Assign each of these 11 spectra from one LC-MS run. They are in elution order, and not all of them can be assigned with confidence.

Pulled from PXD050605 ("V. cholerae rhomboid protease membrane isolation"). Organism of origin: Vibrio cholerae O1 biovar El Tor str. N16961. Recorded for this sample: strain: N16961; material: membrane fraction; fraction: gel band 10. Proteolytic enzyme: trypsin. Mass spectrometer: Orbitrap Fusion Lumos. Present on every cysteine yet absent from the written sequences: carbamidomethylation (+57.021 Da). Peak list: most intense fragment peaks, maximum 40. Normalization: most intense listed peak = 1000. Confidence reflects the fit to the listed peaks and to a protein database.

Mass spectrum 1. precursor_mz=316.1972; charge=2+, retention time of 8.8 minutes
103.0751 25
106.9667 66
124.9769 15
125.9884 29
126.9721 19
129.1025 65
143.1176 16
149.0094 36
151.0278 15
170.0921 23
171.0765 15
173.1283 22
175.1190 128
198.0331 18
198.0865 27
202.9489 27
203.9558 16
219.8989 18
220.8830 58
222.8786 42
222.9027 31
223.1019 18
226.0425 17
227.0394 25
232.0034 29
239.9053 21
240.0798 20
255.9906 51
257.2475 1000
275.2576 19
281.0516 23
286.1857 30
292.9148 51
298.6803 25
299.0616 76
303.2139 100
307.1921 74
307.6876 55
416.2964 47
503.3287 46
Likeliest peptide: unassigned

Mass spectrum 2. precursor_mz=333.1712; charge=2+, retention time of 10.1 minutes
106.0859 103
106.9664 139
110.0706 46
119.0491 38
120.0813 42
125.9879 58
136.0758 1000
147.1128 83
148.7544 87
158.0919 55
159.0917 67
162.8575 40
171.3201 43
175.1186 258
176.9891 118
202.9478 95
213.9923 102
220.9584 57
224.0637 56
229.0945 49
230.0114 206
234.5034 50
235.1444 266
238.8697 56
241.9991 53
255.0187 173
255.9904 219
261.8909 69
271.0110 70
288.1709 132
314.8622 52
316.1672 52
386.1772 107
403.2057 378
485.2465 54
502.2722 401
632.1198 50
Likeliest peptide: no peptide assigned

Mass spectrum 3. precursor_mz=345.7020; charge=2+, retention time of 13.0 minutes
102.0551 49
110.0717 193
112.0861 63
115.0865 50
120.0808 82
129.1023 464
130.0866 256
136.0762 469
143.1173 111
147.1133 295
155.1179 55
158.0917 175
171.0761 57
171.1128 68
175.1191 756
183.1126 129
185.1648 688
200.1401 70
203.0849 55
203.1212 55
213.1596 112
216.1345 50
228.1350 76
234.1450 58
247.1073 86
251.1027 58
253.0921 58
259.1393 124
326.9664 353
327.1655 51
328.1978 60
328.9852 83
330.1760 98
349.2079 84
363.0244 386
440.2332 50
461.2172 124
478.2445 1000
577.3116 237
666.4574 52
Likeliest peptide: not identified

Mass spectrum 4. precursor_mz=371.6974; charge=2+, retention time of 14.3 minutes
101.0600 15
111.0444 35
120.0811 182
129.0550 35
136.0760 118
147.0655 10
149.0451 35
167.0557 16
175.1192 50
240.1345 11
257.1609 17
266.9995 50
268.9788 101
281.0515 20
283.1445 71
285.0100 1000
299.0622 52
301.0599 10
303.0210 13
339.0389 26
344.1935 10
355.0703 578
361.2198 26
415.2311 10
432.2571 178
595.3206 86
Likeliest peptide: no peptide assigned

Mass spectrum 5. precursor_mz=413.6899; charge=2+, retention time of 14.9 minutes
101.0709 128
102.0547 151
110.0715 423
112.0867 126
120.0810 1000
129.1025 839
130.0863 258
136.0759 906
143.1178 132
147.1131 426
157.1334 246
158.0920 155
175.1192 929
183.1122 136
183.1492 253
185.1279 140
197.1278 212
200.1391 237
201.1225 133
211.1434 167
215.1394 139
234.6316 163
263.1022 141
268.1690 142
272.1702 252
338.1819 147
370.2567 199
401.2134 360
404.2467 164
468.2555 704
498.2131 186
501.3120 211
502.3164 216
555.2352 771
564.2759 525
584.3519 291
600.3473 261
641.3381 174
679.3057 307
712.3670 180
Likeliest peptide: unidentified

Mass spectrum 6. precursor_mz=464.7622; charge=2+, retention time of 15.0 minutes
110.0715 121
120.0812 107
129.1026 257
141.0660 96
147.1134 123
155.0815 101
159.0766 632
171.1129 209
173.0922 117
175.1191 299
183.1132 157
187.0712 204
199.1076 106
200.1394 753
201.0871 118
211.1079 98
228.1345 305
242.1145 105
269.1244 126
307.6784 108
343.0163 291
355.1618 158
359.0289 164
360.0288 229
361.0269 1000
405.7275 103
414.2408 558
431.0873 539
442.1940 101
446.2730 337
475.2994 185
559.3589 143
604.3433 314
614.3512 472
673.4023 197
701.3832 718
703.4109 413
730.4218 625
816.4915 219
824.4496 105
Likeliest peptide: TPGNISAIR
Probability: 0.90
Mods: none; Theoretical neutral mass: 927.5138 Da
Fragment annotation:
730.42,y7
414.24,y8(2+)
446.27,y4
228.13,a3
175.12,y1
171.11,a2
673.40,y6
559.36,y5
269.12,PGN internal
199.11,b2
405.73,y8-17(2+)

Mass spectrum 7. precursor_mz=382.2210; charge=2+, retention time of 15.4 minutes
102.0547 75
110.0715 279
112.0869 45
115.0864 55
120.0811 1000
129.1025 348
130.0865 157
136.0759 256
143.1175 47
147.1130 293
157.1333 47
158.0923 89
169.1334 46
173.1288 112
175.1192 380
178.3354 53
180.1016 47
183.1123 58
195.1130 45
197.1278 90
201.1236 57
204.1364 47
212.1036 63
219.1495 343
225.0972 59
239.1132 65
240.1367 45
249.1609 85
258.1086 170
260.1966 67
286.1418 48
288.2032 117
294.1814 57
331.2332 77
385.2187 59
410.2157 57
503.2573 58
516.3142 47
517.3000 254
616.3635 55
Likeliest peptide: FVADAIK
Probability: 0.85
Mods: none; Theoretical neutral mass: 762.4276 Da
Fragment annotation:
120.08,Imm-F
129.10,y1-18
219.15,a2
147.11,y1
517.30,y5
258.11,ADA internal
130.09,y1-17
331.23,y3
260.20,y2
616.36,y6
286.14,VAD internal

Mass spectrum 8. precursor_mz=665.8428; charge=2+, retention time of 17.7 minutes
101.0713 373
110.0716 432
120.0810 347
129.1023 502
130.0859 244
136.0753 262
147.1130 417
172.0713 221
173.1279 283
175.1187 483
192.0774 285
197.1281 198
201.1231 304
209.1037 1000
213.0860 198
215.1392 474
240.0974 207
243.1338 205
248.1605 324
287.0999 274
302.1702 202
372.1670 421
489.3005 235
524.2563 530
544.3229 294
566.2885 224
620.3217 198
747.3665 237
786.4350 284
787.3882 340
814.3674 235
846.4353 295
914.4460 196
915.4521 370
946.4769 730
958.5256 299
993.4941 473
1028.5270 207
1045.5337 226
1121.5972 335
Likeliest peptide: ISHFVTNELDR
Probability: 0.75
Lower-ranked matches: AHYAELAAQIDK via the M+1 peak 0.05
Fragment annotation, assuming the first:
175.12,y1
993.49,y8
110.07,Imm-H
372.17,SHF internal
120.08,Imm-F
201.12,b2
846.44,y7
173.13,a2
747.37,y6

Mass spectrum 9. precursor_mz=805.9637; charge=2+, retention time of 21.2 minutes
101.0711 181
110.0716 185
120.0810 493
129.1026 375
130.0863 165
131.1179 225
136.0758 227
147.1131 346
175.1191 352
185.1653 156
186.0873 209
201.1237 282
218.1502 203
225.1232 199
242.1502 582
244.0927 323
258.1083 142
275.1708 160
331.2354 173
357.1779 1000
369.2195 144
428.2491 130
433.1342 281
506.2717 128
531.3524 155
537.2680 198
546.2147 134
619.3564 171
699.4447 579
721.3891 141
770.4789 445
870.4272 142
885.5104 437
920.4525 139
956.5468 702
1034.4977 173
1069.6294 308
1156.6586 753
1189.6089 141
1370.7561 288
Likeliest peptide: unidentified

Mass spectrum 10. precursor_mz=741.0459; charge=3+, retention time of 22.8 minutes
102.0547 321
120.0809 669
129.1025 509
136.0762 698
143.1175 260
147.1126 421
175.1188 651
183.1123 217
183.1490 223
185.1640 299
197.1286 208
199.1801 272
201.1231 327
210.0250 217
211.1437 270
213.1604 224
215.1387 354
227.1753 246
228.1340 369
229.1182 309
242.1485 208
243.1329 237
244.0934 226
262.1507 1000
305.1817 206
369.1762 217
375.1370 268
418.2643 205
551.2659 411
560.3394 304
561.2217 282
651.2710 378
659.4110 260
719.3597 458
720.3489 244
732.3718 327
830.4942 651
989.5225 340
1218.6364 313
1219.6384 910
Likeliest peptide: unassigned

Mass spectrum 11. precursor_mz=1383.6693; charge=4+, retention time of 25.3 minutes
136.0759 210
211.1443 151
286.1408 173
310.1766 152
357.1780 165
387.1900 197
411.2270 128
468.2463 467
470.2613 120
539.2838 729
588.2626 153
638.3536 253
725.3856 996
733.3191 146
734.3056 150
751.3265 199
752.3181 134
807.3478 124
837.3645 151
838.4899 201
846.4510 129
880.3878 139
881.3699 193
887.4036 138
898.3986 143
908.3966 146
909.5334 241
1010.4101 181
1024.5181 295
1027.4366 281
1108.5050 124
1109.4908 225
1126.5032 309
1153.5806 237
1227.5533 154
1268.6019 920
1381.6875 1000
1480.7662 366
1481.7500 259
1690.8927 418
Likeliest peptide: unidentified